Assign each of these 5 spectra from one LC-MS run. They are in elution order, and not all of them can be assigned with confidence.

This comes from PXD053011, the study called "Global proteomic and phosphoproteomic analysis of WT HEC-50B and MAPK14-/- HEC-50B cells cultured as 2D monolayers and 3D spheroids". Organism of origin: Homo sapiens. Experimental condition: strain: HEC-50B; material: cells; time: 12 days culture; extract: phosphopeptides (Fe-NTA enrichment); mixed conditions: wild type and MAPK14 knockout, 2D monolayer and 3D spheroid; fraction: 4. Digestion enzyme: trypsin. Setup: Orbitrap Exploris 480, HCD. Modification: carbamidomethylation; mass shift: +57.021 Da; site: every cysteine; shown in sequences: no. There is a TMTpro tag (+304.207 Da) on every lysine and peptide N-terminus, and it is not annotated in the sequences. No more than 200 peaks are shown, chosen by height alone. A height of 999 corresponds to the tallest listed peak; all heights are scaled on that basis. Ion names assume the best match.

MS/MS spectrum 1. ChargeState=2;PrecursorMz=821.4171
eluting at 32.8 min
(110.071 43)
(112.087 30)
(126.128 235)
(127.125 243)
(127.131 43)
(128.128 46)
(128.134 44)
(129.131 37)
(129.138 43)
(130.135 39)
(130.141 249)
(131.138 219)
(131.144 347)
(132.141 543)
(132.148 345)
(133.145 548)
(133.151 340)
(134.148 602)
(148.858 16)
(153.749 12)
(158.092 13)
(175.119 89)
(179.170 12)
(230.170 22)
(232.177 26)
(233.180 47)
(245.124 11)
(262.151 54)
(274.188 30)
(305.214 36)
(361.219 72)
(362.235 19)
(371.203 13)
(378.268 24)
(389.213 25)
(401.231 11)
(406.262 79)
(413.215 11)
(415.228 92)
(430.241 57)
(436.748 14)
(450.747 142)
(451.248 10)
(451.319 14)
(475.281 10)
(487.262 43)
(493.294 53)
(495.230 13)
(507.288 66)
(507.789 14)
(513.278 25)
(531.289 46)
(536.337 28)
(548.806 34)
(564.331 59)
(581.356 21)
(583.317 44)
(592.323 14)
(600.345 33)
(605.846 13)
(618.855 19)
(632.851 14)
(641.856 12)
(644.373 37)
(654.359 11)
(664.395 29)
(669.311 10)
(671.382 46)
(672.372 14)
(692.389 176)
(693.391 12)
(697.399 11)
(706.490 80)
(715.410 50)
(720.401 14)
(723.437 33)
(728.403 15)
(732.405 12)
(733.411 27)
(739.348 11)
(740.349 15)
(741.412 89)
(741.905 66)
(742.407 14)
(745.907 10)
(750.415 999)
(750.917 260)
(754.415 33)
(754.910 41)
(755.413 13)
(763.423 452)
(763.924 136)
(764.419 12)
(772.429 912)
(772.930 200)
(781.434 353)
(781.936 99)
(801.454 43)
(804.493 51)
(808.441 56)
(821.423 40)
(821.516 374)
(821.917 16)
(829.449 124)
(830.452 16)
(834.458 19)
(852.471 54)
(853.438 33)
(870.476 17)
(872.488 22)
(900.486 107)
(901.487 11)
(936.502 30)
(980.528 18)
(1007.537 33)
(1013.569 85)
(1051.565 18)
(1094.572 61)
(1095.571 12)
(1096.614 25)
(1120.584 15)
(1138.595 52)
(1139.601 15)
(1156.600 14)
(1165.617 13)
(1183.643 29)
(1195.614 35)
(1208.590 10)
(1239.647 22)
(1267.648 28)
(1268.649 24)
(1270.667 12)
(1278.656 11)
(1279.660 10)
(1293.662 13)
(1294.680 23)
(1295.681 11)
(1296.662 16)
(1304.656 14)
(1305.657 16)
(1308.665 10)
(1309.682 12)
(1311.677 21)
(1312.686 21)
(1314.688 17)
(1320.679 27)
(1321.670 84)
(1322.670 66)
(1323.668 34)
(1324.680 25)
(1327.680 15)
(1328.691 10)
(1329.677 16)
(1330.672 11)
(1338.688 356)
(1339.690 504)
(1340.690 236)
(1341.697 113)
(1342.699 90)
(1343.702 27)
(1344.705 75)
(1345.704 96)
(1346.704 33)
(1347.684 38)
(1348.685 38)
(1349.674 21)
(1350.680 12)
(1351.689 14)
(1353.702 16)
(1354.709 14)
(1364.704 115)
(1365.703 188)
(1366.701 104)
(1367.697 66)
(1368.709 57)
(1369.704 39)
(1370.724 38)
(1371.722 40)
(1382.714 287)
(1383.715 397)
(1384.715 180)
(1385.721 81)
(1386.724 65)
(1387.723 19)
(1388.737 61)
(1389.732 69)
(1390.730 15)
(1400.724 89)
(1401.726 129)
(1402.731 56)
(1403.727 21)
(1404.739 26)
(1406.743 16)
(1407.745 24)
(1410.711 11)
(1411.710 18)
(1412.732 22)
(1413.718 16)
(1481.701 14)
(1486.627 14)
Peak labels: [(772.43, "p-H3PO4++"), (134.15, "reporter ion"), (133.15, "reporter ion"), (132.14, "reporter ion"), (131.14, "reporter ion"), (132.15, "reporter ion"), (133.15, "reporter ion"), (130.14, "reporter ion"), (127.13, "reporter ion"), (126.13, "reporter ion"), (131.14, "reporter ion"), (772.93, "p-H3PO4++ M+1"), (692.39, "b4"), (450.75, "b6++"), (829.45, "b5"), (900.49, "b6"), (175.12, "y1"), (1013.57, "b7"), (406.26, "b1"), (361.22, "y3"), (507.29, "b7++"), (564.33, "b3"), (430.24, "y4-H3PO4"), (852.47, "y8-H3PO4"), (262.15, "y2"), (493.29, "b2"), (1138.60, "y11-H3PO4"), (715.41, "y7-H3PO4"), (128.13, "reporter ion"), (531.29, "y5-H3PO4"), (128.13, "reporter ion"), (127.13, "reporter ion"), (129.14, "reporter ion"), (110.07, "immonium H"), (801.45, "a5"), (821.42, "p++"), (130.14, "reporter ion"), (644.37, "y6-H3PO4"), (129.13, "reporter ion"), (305.21, "whole tag"), (548.81, "b8-H2O++"), (112.09, "immonium R-NH3"), (1183.64, "b9-H3PO4"), (664.40, "a4"), (536.34, "a3"), (1096.61, "b8-H2O"), (378.27, "a1"), (872.49, "a6"), (1051.57, "y10-H3PO4"), (980.53, "y9-H3PO4"), (830.45, "b5 M+1"), (1139.60, "y11-H3PO4 M+1"), (592.32, "b9-H3PO4++"), (507.79, "b7++ M+1"), (158.09, "y1-NH3"), (693.39, "b4 M+1"), (641.86, "b10-H3PO4++"), (901.49, "b6 M+1"), (245.12, "y2-NH3"), (451.25, "b6++ M+1"), (475.28, "b2-H2O")]
Candidate: TSAQHALTS[Phospho]VSR
Chance of being right: 80%
Other possibilities: TSAQHALT[Phospho]SVSR (20%)
The peaks do not settle the modification site.

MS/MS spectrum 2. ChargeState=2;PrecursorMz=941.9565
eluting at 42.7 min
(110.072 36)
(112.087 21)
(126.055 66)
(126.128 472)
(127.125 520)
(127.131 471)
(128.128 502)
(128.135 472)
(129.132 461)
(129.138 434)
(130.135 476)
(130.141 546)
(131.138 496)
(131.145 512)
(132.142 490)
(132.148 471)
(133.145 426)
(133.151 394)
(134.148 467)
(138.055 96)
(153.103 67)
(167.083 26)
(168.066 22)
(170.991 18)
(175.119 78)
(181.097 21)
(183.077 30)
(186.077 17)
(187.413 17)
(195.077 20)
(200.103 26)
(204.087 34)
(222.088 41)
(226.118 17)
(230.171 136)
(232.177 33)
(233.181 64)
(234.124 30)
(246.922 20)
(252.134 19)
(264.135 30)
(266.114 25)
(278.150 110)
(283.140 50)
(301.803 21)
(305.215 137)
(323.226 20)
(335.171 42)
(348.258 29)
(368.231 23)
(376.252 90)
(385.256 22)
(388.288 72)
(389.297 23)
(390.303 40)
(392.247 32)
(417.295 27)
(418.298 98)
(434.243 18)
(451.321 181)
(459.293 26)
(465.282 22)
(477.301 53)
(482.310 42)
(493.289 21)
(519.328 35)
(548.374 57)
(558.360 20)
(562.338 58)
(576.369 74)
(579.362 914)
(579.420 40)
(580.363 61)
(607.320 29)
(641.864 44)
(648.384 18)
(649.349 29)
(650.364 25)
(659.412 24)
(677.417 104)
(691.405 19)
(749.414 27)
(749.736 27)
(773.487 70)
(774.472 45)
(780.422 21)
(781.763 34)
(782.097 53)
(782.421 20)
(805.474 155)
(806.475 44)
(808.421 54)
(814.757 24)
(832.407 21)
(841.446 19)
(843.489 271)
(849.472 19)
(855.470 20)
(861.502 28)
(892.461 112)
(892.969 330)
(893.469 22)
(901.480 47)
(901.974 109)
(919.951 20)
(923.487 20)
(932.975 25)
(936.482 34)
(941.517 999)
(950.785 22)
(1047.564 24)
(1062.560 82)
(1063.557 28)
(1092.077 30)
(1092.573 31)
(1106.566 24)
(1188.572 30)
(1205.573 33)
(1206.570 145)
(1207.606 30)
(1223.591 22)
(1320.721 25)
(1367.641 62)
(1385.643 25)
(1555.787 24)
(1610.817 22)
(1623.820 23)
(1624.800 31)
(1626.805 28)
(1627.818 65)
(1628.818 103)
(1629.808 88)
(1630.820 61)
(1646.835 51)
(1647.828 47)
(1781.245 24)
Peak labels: [(579.36, "y5"), (130.14, "reporter ion"), (127.13, "reporter ion"), (131.15, "reporter ion"), (128.13, "reporter ion"), (131.14, "reporter ion"), (132.14, "reporter ion"), (130.14, "reporter ion"), (128.14, "reporter ion"), (126.13, "reporter ion"), (132.15, "reporter ion"), (127.13, "reporter ion"), (134.15, "reporter ion"), (129.13, "reporter ion"), (129.14, "reporter ion"), (133.15, "reporter ion"), (133.15, "reporter ion"), (892.97, "p-H3PO4++"), (1206.57, "b8-H3PO4"), (305.22, "whole tag"), (418.30, "b1"), (175.12, "y1"), (1367.64, "y12-H3PO4"), (580.36, "y5 M+1"), (562.34, "y5-NH3"), (808.42, "b4"), (482.31, "y4"), (390.30, "a1"), (936.48, "b5"), (1207.61, "y11-H3PO4"), (1106.57, "y10-H3PO4"), (368.23, "y3-NH3"), (385.26, "y3"), (465.28, "y4-NH3"), (1610.82, "b12-H3PO4"), (893.47, "p-H3PO4++ M+1"), (112.09, "immonium R-NH3"), (780.42, "a4"), (648.38, "y6-H3PO4")]
Candidate: ICTEQSNS[Phospho]PPPIR
Chance of being right: 80%
Other possibilities: ICTEQS[Phospho]NSPPPIR (20%)
The peaks do not settle the modification site.

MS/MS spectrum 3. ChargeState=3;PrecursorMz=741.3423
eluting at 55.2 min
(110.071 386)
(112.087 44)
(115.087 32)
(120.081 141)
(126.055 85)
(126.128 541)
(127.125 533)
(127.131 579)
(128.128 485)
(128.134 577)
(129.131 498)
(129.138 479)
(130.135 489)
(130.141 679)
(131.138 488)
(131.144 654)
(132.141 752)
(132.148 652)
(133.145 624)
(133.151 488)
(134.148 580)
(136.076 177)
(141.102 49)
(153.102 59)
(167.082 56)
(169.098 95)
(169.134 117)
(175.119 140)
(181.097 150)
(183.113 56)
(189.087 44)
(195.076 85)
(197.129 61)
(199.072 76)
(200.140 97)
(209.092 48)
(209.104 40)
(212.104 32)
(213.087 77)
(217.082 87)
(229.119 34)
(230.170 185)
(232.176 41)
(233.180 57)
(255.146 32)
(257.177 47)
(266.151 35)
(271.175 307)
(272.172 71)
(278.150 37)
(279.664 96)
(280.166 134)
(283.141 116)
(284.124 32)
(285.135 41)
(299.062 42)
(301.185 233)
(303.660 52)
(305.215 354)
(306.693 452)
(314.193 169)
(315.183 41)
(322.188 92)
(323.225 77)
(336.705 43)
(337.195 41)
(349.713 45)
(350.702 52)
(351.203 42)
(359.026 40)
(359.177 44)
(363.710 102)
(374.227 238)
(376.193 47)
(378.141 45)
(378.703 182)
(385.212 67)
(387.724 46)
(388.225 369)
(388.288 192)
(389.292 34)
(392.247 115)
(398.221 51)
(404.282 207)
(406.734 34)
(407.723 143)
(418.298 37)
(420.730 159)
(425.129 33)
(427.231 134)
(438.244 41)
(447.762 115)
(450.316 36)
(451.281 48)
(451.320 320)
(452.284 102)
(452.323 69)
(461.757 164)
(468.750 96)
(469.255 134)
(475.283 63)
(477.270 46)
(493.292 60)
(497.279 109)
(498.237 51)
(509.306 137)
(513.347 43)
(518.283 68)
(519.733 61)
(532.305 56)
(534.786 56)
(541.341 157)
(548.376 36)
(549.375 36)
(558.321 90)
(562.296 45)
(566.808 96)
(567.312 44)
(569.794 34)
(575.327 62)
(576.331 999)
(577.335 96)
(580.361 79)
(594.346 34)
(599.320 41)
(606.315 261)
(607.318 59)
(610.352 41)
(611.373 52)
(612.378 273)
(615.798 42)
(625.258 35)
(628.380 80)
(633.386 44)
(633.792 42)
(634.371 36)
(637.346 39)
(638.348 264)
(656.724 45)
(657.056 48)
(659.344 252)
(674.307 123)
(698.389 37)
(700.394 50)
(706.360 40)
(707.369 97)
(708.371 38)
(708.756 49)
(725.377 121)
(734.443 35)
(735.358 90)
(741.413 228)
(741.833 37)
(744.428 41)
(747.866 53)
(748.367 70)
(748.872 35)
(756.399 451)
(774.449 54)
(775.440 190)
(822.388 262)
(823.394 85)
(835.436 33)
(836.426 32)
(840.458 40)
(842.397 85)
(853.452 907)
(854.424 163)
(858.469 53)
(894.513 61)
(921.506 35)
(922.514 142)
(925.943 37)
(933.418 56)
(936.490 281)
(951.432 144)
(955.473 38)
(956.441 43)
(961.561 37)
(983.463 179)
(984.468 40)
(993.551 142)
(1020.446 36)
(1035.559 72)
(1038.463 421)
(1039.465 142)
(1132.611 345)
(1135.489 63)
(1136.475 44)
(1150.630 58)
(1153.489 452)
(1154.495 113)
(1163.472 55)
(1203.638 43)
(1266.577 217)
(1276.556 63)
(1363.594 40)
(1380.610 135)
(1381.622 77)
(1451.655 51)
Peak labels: [(576.33, "b3-H3PO4"), (132.14, "reporter ion"), (130.14, "reporter ion"), (131.14, "reporter ion"), (132.15, "reporter ion"), (133.15, "reporter ion"), (134.15, "reporter ion"), (127.13, "reporter ion"), (128.13, "reporter ion"), (126.13, "reporter ion"), (127.13, "reporter ion"), (129.13, "reporter ion"), (130.14, "reporter ion"), (131.14, "reporter ion"), (133.15, "reporter ion"), (128.13, "reporter ion"), (129.14, "reporter ion"), (1153.49, "y9"), (1038.46, "y8"), (110.07, "immonium H"), (305.22, "whole tag"), (822.39, "y6"), (606.32, "y4"), (1266.58, "y10"), (951.43, "y7"), (1039.47, "y8 M+1"), (120.08, "immonium F"), (175.12, "y1"), (1380.61, "y11"), (469.26, "y3"), (674.31, "b3"), (283.14, "int(PAN)"), (392.25, "b1"), (1154.50, "y9 M+1"), (577.34, "b3-H3PO4 M+1"), (322.19, "y2"), (735.36, "y5"), (842.40, "b5"), (823.39, "y6 M+1"), (1381.62, "y11 M+1"), (475.28, "b2-H2O"), (1135.49, "y9-H2O"), (519.73, "y8++"), (493.29, "b2"), (607.32, "y4 M+1"), (933.42, "y7-H2O"), (858.47, "b6-H3PO4"), (303.66, "y4++"), (1451.66, "y12"), (112.09, "immonium R-NH3"), (359.18, "y5-H2O++"), (956.44, "b6"), (633.79, "y10++"), (744.43, "b5-H3PO4"), (1363.59, "y11-NH3"), (1020.45, "y8-H2O")]
Candidate: STT[Phospho]PANLDSESEHFFR
Chance of being right: 95%
Other possibilities: none close

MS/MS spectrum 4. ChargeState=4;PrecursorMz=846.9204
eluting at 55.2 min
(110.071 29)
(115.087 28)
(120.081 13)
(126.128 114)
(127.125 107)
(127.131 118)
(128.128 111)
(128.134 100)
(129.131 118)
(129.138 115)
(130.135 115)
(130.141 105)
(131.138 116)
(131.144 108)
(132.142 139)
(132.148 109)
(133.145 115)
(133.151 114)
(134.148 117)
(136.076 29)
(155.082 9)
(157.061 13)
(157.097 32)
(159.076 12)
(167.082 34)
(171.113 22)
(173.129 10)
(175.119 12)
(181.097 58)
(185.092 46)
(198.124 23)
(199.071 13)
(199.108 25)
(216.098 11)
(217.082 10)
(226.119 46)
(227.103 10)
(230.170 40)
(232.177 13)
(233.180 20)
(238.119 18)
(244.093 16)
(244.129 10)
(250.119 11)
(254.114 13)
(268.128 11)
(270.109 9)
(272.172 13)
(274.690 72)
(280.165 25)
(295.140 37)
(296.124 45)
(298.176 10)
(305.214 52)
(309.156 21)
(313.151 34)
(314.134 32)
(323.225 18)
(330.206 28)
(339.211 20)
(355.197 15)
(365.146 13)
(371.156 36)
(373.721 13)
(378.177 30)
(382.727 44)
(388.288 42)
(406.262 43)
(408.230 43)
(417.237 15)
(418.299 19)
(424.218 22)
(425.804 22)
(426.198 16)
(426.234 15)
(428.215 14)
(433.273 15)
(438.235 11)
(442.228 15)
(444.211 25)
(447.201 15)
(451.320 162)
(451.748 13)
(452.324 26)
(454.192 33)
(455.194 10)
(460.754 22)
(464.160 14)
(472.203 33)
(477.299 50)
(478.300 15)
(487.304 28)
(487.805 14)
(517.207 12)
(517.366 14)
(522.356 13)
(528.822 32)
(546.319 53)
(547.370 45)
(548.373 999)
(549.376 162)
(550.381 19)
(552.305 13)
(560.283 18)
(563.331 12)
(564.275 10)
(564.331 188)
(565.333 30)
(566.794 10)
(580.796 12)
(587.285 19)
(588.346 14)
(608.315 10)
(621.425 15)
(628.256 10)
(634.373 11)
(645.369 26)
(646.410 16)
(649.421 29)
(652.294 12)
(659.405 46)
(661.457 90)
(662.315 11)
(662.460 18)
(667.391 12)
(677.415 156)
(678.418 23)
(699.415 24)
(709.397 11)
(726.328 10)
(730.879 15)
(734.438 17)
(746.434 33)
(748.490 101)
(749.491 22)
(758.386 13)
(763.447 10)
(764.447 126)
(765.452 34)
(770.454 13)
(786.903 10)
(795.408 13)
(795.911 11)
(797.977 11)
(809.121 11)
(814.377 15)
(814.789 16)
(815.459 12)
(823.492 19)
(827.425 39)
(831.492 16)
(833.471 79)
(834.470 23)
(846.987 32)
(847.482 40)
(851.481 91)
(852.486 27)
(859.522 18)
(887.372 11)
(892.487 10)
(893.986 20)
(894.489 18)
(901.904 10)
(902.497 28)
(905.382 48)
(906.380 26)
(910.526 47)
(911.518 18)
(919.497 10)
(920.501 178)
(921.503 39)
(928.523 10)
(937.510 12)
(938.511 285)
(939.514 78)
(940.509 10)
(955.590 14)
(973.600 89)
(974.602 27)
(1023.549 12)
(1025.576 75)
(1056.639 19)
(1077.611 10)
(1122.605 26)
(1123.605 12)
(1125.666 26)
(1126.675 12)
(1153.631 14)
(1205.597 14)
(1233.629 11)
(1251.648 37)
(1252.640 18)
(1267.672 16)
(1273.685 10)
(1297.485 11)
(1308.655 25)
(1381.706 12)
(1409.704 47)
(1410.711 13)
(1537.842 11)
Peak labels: [(548.37, "y2"), (938.51, "b7"), (564.33, "b3"), (920.50, "b7-H2O"), (451.32, "y1"), (549.38, "y2 M+1"), (677.42, "b4"), (132.14, "reporter ion"), (764.45, "b5"), (127.13, "reporter ion"), (129.13, "reporter ion"), (134.15, "reporter ion"), (131.14, "reporter ion"), (129.14, "reporter ion"), (133.15, "reporter ion"), (130.14, "reporter ion"), (133.15, "reporter ion"), (126.13, "reporter ion"), (128.13, "reporter ion"), (132.15, "reporter ion"), (131.14, "reporter ion"), (127.13, "reporter ion"), (130.14, "reporter ion"), (748.49, "y4"), (128.13, "reporter ion"), (851.48, "b6"), (661.46, "y3"), (973.60, "y6"), (833.47, "b6-H2O"), (939.51, "b7 M+1"), (274.69, "y2++"), (181.10, "int(TP-H2O)"), (546.32, "b3-H2O"), (305.21, "whole tag"), (477.30, "b2"), (1409.70, "b12"), (185.09, "int(SP)"), (226.12, "int(PQ)"), (659.41, "b4-H2O"), (296.12, "int(PSE-H2O)"), (406.26, "b1"), (921.50, "b7-H2O M+1"), (295.14, "int(PQS-H2O)"), (1251.65, "b10"), (371.16, "int(PSEG)"), (765.45, "b5 M+1"), (313.15, "int(PQS)"), (167.08, "int(SP-H2O)"), (746.43, "b5-H2O"), (472.20, "int(PSEGT)"), (528.82, "y7-H3PO4++"), (157.10, "int(VG)"), (314.13, "int(PSE)"), (565.33, "b3 M+1"), (136.08, "immonium Y"), (649.42, "a4"), (487.30, "y6++"), (974.60, "y6 M+1"), (852.49, "b6 M+1"), (452.32, "y1 M+1"), (1122.61, "b9"), (280.17, "int(PTV-H2O)"), (199.11, "int(TP)"), (1308.66, "b11"), (678.42, "b4 M+1"), (198.12, "int(PQ-CO)"), (834.47, "b6-H2O M+1"), (749.49, "y4 M+1"), (171.11, "int(TP-CO)"), (1056.64, "y7-H3PO4"), (550.38, "y2 M+2"), (859.52, "y5-NH3"), (662.46, "y3 M+1"), (478.30, "b2 M+1"), (426.23, "int(PQSL)"), (442.23, "int(PTVGS)"), (355.20, "int(PTVG)"), (955.59, "y6-H2O"), (487.81, "y6++ M+1"), (199.07, "int(SE-H2O)"), (365.15, "int(GSYG)"), (1410.71, "b12 M+1"), (1381.71, "a12"), (159.08, "int(AS)"), (1123.61, "b9 M+1"), (1233.63, "b10-H2O"), (216.10, "int(QS)"), (298.18, "int(PTV)"), (217.08, "int(SE)"), (244.13, "int(VGS)"), (940.51, "b7 M+2"), (1273.69, "y9-H3PO4")]
Candidate: TASISSSPSEGTPTVGSYGCT[Phospho]PQSLPK
Chance of being right: 90%
Other possibilities: TASISSSPSEGTPTVGS[Phospho]YGCTPQSLPK (5%)
The peaks do not settle the modification site.

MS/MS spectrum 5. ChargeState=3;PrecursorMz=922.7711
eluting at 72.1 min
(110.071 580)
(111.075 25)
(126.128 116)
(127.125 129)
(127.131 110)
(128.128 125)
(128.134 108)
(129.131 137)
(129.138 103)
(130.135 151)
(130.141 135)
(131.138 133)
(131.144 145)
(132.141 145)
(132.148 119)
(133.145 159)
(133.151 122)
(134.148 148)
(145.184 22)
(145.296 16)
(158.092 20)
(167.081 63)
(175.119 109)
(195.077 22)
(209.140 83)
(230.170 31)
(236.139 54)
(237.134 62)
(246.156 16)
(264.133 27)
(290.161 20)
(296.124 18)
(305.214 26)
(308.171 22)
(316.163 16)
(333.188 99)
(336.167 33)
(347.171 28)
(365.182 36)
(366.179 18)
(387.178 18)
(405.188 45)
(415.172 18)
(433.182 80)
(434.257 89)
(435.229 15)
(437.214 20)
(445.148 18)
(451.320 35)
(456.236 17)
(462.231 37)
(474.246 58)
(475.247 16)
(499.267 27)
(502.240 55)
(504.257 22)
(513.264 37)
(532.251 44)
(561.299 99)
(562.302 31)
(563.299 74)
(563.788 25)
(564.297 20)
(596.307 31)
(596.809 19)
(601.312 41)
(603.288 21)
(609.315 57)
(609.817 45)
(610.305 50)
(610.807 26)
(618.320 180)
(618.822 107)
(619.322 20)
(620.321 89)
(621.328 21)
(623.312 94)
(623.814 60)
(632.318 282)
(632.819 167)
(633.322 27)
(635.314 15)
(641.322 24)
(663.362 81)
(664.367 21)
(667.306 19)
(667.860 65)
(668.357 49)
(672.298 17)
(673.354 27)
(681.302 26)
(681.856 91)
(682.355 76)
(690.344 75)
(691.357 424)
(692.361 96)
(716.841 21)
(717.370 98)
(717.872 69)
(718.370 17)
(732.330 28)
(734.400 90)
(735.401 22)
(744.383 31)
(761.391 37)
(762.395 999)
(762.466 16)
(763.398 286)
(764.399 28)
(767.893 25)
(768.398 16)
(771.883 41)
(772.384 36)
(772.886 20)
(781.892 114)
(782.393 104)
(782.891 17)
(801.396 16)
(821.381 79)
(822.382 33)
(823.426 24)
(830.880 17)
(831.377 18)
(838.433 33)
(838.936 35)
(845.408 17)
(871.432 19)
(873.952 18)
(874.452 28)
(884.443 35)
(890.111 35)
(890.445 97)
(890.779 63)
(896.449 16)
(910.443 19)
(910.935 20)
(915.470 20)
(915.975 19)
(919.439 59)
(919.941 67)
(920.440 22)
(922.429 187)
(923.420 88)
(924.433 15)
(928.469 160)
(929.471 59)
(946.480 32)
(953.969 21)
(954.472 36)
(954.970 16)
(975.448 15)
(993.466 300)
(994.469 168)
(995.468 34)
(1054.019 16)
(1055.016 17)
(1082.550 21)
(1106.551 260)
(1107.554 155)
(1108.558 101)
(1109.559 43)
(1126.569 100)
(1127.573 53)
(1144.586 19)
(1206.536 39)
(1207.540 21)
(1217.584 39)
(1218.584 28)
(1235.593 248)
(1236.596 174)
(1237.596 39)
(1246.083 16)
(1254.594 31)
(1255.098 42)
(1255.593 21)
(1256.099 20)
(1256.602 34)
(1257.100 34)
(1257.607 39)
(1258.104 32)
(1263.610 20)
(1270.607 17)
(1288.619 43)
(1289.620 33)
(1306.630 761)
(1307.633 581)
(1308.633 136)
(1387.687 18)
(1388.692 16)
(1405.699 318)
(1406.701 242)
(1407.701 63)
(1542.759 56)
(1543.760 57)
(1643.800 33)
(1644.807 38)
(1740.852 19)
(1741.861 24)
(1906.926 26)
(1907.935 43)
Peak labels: [(762.40, "b5"), (1306.63, "y12"), (1307.63, "y12 M+1"), (110.07, "immonium H"), (691.36, "b4"), (1405.70, "y13"), (993.47, "y9"), (763.40, "b5 M+1"), (632.32, "b10-H3PO4++"), (1106.55, "y10"), (1235.59, "y11"), (1406.70, "y13 M+1"), (1236.60, "y11 M+1"), (994.47, "y9 M+1"), (632.82, "b10-H3PO4++ M+1"), (928.47, "b7-H3PO4"), (133.15, "reporter ion"), (1107.55, "y10 M+1"), (130.14, "reporter ion"), (134.15, "reporter ion"), (131.14, "reporter ion"), (132.14, "reporter ion"), (129.13, "reporter ion"), (1308.63, "y12 M+2"), (130.14, "reporter ion"), (131.14, "reporter ion"), (127.13, "reporter ion"), (128.13, "reporter ion"), (133.15, "reporter ion"), (132.15, "reporter ion"), (126.13, "reporter ion"), (781.89, "b13-H3PO4++"), (127.13, "reporter ion"), (175.12, "y1"), (128.13, "reporter ion"), (782.39, "b13-H3PO4++ M+1"), (129.14, "reporter ion"), (1108.56, "y10 M+2"), (1126.57, "b9-H3PO4"), (561.30, "y5"), (333.19, "y3"), (717.37, "b12-H3PO4++"), (890.45, "p-H3PO4+++ M+1"), (692.36, "b4 M+1"), (681.86, "b11-H3PO4++"), (734.40, "a5"), (434.26, "b1"), (620.32, "b3"), (209.14, "int(HV-CO)"), (663.36, "a4"), (821.38, "y7"), (682.36, "b11-H3PO4++ M+1"), (690.34, "y6"), (563.30, "b2"), (717.87, "b12-H3PO4++ M+1"), (1407.70, "y13 M+2"), (890.78, "p-H3PO4+++ M+2"), (237.13, "int(HV)"), (929.47, "b7-H3PO4 M+1"), (1543.76, "y14 M+1"), (1542.76, "y14"), (1127.57, "b9-H3PO4 M+1"), (1109.56, "y10 M+3"), (1907.94, "y18-H3PO4 M+1"), (1288.62, "y12-H2O"), (771.88, "y14++"), (1237.60, "y11 M+2"), (1206.54, "b9-H2O"), (1644.81, "y15 M+1"), (462.23, "y4"), (772.38, "y14++ M+1"), (954.47, "y18-H3PO4++ M+1"), (838.94, "b14-H3PO4++ M+1"), (890.11, "p-H3PO4+++"), (995.47, "y9 M+2"), (336.17, "int(PTH)"), (1289.62, "y12-H2O M+1"), (1643.80, "y15"), (838.43, "b14-H3PO4++"), (822.38, "y7 M+1"), (744.38, "b5-H2O"), (562.30, "y5 M+1"), (764.40, "b5 M+2"), (874.45, "b15-H3PO4++ M+1"), (633.32, "b10-H3PO4++ M+2"), (673.35, "b4-H2O"), (681.30, "b10++"), (1906.93, "y18-H3PO4"), (305.21, "whole tag"), (111.08, "immonium H M+1"), (1741.86, "y16 M+1"), (735.40, "a5 M+1"), (308.17, "int(HVA)"), (621.33, "b3 M+1"), (664.37, "a4 M+1"), (1207.54, "b9-H2O M+1"), (953.97, "y18-H3PO4++"), (564.30, "b2 M+1"), (158.09, "y1-NH3"), (437.21, "int(HVAE)"), (772.89, "y14++ M+2"), (1740.85, "y16"), (1387.69, "y13-H2O"), (873.95, "b15-H3PO4++"), (831.38, "b13++ M+1"), (672.30, "b10-H2O++"), (782.89, "b13-H3PO4++ M+2"), (830.88, "b13++"), (718.37, "b12-H3PO4++ M+2"), (954.97, "y18-H3PO4++ M+2"), (1388.69, "y13-H2O M+1"), (316.16, "y3-NH3"), (246.16, "y2"), (975.45, "y9-H2O"), (635.31, "int(PTHVAE)")]
Candidate: EEGAAPS[Phospho]PTHVAELATMEVESAR
Chance of being right: 99%
Other possibilities: none close